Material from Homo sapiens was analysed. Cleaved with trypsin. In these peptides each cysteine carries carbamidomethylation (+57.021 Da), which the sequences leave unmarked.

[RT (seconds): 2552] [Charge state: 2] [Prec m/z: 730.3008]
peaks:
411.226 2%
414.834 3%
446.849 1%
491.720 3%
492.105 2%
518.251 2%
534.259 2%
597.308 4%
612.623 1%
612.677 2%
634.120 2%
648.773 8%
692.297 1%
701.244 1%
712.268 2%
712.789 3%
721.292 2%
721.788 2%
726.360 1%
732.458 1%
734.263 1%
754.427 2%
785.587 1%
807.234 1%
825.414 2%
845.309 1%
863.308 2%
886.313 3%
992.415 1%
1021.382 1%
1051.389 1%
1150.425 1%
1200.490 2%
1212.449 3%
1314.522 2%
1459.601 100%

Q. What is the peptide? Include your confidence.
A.
- YPY[Phospho]MVEWYTK (99%)

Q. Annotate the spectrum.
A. {"y3": 411.226, "y4": 597.308, "y9(2+)": 648.773, "precursor-H2O(2+)": 721.292, "precursor-NH3(2+)": 721.788, "b5": 734.263, "y6": 825.414, "b6-H2O": 845.309, "b6": 863.308, "b8": 1212.449, "precursor": 1459.601}